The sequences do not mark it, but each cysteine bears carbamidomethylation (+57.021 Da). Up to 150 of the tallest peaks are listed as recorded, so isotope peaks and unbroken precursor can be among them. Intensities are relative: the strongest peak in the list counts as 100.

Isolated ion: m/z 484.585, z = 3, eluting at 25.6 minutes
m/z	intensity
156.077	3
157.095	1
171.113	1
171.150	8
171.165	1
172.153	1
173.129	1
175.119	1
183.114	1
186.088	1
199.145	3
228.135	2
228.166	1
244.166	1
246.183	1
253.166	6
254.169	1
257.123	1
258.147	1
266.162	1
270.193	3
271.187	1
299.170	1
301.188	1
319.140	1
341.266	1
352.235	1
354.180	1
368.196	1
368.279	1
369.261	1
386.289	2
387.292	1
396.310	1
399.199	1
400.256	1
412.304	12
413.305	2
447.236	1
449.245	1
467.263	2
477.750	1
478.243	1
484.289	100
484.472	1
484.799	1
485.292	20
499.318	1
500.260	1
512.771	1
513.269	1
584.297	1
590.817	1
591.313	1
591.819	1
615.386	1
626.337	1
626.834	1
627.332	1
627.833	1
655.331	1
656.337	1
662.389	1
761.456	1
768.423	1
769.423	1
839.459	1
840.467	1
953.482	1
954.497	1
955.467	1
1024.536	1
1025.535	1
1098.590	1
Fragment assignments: 244.166 = y2, 301.188 = y3, 400.256 = y4, 662.389 = y6, 761.456 = y7, 258.147 = b2, 354.180 = b3-H2O
Candidates, best first:
* EKNMGMVYVVGPK (probable, 90%)
Modified residues: none | Elemental formula: C64H106N16O18S2
Another precursor seems to contribute: VVAGVANALAHKYH (3+, m/z 483.94): 156.077 = y1, 199.145 = b2, 319.140 = y2, 447.236 = y3, 584.297 = y4, 655.331 = y5, 839.459 = y7, 1024.536 = y9

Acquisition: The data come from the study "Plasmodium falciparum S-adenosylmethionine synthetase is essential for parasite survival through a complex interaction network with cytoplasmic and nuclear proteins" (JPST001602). Experimental condition: organism: Plasmodium falciparum; strain: NF54; extract: streptavidin pull-down of biotinylated proteins; method: nanoLC-MS/MS Orbitrap Exploris 480 DDA positive mode. Enzymatic digestion was performed using trypsin. Which fragmentation method? HCD.